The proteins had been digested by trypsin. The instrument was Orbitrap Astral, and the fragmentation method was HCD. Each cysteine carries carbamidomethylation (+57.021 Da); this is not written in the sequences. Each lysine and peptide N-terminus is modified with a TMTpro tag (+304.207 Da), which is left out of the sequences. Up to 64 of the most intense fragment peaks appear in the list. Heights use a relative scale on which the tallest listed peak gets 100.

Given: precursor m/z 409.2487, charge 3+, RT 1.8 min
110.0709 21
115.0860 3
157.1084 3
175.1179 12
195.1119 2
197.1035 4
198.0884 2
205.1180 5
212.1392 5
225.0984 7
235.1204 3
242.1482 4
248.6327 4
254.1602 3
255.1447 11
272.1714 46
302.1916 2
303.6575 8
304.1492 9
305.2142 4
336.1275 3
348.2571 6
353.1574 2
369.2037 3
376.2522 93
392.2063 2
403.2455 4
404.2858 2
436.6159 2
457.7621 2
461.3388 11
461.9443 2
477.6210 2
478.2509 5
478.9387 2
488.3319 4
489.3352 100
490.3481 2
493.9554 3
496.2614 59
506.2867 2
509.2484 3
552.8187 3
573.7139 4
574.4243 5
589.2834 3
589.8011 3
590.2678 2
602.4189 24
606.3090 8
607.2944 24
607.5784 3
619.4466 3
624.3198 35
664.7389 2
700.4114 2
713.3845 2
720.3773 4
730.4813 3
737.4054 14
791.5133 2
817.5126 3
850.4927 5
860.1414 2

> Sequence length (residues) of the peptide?
The peptide has 8 residues.

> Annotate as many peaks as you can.
175.1179  y1
272.1714  y2
205.1180  y3++
496.2614  y4
248.6327  y4++
624.3198  y5
737.4054  y6
369.2037  y6++
850.4927  y7
376.2522  b1
489.3352  b2
602.4189  b3
730.4813  b4
817.5126  b5
157.1084  y1-H2O
254.1602  y2-H2O
255.1447  y2-NH3
392.2063  y3-NH3
478.2509  y4-H2O
606.3090  y5-H2O
607.2944  y5-NH3
303.6575  y5-H2O++
304.1492  y5-NH3++
720.3773  y6-NH3
348.2571  a1
461.3388  a2
574.4243  a3
403.2455  prec-H2O+++
197.1035  int SH-CO
225.0984  int SH
235.1204  int HP
242.1482  int LQ
353.1574  int QSH
110.0709  immonium H
305.2142  tag ion

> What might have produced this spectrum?
ALLQSHPR
P(correct): 99%